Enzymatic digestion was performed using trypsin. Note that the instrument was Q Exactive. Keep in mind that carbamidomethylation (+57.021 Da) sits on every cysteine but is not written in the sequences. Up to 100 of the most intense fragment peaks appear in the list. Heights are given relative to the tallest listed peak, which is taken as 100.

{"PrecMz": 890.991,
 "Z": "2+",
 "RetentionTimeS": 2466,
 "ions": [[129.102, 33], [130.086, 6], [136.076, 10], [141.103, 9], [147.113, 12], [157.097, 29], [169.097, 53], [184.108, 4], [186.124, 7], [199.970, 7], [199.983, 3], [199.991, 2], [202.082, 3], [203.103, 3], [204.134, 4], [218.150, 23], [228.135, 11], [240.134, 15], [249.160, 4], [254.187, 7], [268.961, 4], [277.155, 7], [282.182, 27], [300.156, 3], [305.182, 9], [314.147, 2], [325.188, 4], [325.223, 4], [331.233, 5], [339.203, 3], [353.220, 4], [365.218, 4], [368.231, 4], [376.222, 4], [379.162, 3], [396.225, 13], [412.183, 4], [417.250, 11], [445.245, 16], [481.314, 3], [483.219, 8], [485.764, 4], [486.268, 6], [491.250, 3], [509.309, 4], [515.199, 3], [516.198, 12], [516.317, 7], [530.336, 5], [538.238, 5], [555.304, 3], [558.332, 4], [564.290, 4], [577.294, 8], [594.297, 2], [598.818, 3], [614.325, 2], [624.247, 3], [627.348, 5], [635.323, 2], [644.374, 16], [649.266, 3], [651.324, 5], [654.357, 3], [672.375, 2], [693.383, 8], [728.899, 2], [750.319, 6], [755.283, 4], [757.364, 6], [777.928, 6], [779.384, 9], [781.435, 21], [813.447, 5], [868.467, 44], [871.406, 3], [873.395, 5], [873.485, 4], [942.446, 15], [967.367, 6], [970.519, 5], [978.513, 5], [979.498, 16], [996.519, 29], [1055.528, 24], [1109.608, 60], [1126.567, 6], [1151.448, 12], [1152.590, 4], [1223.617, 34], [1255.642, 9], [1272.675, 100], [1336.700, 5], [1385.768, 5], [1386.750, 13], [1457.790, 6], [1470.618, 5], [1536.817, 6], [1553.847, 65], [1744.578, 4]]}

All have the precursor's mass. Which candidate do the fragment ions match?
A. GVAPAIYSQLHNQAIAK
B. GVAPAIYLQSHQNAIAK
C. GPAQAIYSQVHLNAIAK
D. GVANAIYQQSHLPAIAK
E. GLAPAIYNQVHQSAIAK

It is B, GVAPAIYLQSHQNAIAK. For the b and y ions, the match counts are 19 for A, 21 for B, 5 for C, 6 for D and 4 for E.

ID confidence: 0.99
Peaks accounted for: a2 at 129.10, y1-NH3 at 130.09, immonium Y at 136.08, int(AP-CO) at 141.10, y1 at 147.11, b2 at 157.10, int(AP) at 169.10, y2 at 218.15, b3 at 228.14, int(APA) at 240.13, int(IY-CO) at 249.16, int(IY) at 277.16, int(PAI) at 282.18, int(QNA) at 314.15, b4 at 325.19, y3 at 331.23, int(VAPA) at 339.20, int(APAI) at 353.22, a5 at 368.23, b5 at 396.23, int(PAIY) at 445.25, a6 at 481.31, b6 at 509.31, y5 at 516.32, y10²⁺ at 555.30, int(PAIYL) at 558.33, y6-NH3 at 627.35, y6 at 644.37, b7-H2O at 654.36, b7 at 672.38, y12²⁺ at 693.38, y13²⁺ at 728.90, y7 at 781.44, y8 at 868.47, y9-H2O at 978.51, y9-NH3 at 979.50, y9 at 996.52, y10 at 1109.61, y11-NH3 at 1255.64, y11 at 1272.68, y12 at 1385.77, y14-NH3 at 1536.82, y14 at 1553.85